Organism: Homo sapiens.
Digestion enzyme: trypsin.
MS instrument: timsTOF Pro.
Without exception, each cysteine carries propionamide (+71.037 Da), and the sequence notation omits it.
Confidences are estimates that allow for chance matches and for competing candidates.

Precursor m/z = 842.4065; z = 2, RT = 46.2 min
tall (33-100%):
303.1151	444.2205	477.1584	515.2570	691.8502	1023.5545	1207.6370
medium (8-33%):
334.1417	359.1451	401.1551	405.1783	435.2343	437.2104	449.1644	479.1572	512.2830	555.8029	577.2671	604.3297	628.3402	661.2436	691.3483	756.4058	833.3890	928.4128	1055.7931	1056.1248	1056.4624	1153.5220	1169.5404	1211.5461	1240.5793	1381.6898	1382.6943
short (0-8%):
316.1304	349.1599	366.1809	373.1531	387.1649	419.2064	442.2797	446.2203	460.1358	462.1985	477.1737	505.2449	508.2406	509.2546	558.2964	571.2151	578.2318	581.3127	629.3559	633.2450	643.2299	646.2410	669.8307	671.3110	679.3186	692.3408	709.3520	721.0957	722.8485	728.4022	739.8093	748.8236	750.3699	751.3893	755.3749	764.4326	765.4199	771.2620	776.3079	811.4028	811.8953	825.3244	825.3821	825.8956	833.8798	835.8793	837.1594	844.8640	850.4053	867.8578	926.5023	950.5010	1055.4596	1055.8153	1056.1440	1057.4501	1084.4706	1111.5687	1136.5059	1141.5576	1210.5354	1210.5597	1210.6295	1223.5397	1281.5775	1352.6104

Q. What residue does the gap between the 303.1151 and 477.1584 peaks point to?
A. With a residue mass of 174.0463, cysteine (C) with propionamide matches the gap of 174.0433.

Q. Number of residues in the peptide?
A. 15 amino acid residues.

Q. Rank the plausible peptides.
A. CQCPSPGLQLAPDGR (confident, 99%)

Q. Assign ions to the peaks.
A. 303.1151 = b2; 444.2205 = y4; 449.1644 = a3; 460.1358 = b3-NH3; 477.1584 = b3; 512.2830 = y10++; 515.2570 = y5; 555.8029 = y11++; 604.3297 = y12++; 628.3402 = y6; 633.2450 = a5; 643.2299 = b5-H2O; 661.2436 = b5; 691.3483 = y13++; 691.8502 = y13++ isotope; 755.3749 = y14++; 756.4058 = y7; 833.3890 = parent-H2O++; 833.8798 = parent-NH3++; 926.5023 = y9; 928.4128 = b8; 1023.5545 = y10; 1056.4624 = b9; 1169.5404 = b10; 1207.6370 = y12; 1223.5397 = b11-NH3; 1240.5793 = b11; 1381.6898 = y13; 1382.6943 = y13 isotope

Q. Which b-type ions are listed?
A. b2, b3, b5, b8, b9, b10 and b11.

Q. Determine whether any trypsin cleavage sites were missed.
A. Missed sites: 0.